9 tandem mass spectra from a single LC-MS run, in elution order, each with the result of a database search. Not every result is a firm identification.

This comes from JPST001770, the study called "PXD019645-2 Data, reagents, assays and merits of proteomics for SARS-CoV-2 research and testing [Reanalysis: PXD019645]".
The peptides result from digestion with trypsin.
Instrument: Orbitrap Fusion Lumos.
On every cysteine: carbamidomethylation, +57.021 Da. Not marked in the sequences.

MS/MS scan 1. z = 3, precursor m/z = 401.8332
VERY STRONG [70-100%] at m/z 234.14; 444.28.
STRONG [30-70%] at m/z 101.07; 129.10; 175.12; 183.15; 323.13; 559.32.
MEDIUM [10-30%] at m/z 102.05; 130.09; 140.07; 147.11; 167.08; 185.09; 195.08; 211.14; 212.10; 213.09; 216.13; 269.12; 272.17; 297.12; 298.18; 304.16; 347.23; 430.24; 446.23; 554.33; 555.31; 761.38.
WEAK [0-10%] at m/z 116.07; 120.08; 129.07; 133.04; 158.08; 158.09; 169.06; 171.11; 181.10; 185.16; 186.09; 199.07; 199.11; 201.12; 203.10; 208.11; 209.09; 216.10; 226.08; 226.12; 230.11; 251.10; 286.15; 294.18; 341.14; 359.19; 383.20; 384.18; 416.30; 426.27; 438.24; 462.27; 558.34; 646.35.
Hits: not identified

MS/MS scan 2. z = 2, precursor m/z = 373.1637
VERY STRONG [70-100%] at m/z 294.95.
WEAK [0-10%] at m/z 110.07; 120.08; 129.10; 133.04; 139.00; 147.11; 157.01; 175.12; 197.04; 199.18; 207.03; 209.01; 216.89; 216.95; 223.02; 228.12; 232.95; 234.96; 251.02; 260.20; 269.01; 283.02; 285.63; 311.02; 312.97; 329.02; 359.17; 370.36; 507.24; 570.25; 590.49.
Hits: no confident match

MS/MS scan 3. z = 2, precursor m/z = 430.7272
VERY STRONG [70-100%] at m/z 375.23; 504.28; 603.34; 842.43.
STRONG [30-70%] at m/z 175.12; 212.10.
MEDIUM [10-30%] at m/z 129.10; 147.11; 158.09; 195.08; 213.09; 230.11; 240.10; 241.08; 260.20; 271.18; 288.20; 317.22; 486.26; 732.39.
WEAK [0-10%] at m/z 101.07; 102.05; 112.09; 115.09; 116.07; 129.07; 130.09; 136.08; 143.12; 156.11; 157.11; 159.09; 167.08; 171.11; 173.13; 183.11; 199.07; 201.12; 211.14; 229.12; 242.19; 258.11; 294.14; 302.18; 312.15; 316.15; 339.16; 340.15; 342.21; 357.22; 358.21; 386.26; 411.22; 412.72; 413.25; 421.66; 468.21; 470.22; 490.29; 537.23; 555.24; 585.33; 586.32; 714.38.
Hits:
1. QEVESLR: 0.99
Error: -0.1 ppm
Matched intensity: 63%
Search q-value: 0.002
Peak annotations: {"101.07": "a1", "102.05": "Imm-E", "112.09": "Imm-R-17", "157.11": "y1-18", "158.09": "y1-17", "173.13": "internal-SL-28", "175.12": "y1", "183.11": "internal-SL-18", "201.12": "internal-SL", "229.12": "internal-EV", "230.11": "a2", "240.10": "b2-18", "241.08": "b2-17", "258.11": "b2", "271.18": "y2-17", "288.20": "y2", "302.18": "y5^2", "316.15": "internal-VES", "339.16": "b3-18", "340.15": "b3-17", "357.22": "y3-18", "358.21": "y3-17", "375.23": "y3", "468.21": "b4-18", "486.26": "y4-18", "504.28": "y4", "555.24": "b5-18", "585.33": "y5-18", "586.32": "y5-17", "603.34": "y5", "714.38": "y6-18", "732.39": "y6"}

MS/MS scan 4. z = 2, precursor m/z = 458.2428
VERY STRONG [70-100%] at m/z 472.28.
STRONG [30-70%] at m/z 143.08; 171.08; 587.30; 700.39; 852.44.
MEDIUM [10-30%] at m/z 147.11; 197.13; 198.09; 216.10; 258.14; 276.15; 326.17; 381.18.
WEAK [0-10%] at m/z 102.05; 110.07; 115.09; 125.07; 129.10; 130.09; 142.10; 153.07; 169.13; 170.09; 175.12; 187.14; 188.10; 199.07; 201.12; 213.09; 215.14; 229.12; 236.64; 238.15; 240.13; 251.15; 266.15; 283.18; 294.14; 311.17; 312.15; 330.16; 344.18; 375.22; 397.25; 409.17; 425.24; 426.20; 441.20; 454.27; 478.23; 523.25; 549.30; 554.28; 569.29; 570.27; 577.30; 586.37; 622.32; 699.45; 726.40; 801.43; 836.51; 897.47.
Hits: no peptide assigned

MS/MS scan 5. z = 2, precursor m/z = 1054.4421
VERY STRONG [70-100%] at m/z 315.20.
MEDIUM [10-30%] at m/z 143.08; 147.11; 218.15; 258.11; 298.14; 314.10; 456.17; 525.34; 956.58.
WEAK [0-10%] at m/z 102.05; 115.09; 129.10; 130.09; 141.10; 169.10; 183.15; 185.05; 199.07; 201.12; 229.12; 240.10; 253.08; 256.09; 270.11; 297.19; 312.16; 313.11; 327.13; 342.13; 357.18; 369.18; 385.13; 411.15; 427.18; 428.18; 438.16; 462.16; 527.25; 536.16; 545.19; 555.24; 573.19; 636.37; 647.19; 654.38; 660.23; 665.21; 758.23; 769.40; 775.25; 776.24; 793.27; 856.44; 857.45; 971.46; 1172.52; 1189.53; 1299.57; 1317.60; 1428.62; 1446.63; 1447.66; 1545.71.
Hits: no reliable match

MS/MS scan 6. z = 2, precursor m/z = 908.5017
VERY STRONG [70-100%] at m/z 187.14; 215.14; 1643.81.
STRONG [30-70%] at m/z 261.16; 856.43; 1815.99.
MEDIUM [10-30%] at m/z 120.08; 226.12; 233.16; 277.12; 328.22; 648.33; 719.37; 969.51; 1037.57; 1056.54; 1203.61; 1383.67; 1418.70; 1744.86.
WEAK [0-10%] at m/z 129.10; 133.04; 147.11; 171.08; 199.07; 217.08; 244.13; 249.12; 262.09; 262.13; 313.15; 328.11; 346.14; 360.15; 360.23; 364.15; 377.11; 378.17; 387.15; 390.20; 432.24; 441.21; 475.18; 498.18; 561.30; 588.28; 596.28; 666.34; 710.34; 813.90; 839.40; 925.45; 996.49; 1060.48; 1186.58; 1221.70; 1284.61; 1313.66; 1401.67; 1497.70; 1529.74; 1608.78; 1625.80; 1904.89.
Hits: no reliable match
A peptide near this m/z would explain some peaks: TLIFESECTPQSQFSIHASSNVNK [z=3] - y1 147.11, b2 215.14, y2 261.16, b3 328.22, y3 360.23, y5 561.30, y6 648.33, y7 719.37, y8 856.43, y9 969.51, y10 1056.54, y11 1203.61, y13 1418.70, y15 1643.81, y16 1744.86, y17 1904.89

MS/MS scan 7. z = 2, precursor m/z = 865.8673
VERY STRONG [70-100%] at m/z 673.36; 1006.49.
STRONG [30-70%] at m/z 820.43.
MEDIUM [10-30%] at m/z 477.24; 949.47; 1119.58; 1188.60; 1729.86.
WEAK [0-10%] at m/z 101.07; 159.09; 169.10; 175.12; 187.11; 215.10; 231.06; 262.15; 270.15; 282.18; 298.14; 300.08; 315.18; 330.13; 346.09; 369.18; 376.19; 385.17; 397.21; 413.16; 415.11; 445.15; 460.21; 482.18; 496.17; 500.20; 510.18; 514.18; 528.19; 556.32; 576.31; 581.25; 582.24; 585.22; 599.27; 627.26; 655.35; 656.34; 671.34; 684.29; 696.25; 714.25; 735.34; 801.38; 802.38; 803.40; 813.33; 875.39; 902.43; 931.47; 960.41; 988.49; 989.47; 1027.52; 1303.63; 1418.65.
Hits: not identified

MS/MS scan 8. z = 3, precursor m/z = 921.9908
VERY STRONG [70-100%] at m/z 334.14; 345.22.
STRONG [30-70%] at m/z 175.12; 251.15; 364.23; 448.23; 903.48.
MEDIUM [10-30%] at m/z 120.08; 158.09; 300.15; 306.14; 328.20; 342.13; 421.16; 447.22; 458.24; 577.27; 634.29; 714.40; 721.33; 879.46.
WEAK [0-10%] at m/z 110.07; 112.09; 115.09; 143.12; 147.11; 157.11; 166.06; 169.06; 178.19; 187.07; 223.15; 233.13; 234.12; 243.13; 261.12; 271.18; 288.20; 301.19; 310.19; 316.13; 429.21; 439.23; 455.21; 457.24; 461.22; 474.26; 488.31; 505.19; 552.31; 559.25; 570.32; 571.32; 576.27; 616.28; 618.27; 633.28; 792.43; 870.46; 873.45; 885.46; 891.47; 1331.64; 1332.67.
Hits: no peptide assigned

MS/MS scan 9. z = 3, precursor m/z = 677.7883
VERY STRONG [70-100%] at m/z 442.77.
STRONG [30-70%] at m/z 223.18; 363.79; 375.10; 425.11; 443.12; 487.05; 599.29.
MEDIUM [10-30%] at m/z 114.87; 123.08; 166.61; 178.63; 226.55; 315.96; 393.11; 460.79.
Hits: unassigned